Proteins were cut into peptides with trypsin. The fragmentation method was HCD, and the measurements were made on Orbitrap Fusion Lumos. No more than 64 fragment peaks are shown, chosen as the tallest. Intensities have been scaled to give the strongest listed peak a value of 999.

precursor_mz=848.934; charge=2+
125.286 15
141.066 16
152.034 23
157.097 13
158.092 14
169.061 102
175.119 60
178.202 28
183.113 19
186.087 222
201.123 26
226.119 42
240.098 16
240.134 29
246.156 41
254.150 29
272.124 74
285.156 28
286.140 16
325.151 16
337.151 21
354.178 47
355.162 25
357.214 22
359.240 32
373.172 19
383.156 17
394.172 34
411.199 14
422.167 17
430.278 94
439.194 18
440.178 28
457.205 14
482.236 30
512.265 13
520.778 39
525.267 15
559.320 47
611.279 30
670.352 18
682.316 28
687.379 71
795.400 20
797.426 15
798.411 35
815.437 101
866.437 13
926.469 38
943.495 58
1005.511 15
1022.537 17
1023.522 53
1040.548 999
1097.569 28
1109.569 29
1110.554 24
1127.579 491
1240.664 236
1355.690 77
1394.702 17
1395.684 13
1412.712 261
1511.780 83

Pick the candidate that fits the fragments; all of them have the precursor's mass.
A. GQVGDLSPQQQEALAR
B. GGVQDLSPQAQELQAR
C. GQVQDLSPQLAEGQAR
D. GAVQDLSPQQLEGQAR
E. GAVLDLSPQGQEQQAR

Answer: A
How many b and y ions match? 18 for A, 10 for B, 6 for C, 2 for D and 2 for E.

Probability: 99%
What each peak is: y1 = 175.12, y2 = 246.16, y3 = 359.24, y4 = 430.28, y5 = 559.32, y6 = 687.38, y7 = 815.44, y8 = 943.50, y9 = 1040.55, y9^2 = 520.78, y10 = 1127.58, y11 = 1240.66, y12 = 1355.69, y13 = 1412.71, y14 = 1511.78, b2 = 186.09, b3 = 285.16, b5 = 457.21, y6-17 = 670.35, y7-18 = 797.43, y7-17 = 798.41, y8-17 = 926.47, y9-18 = 1022.54, y9-17 = 1023.52, y9-17^2 = 512.27, y10-18 = 1109.57, y10-17 = 1110.55, y13-18 = 1394.70, y13-17 = 1395.68, b2-17 = 169.06, b4-17 = 325.15, b5-18 = 439.19, b5-17 = 440.18, a2 = 158.09, internal VG = 157.10, internal LS-18 = 183.11, internal LS = 201.12, internal PQ = 226.12, internal VGD = 272.12, internal GDL = 286.14, internal PQQ = 354.18, internal GDLS = 373.17, internal PQQQ = 482.24, internal PQQQE = 611.28, internal PQQQEA = 682.32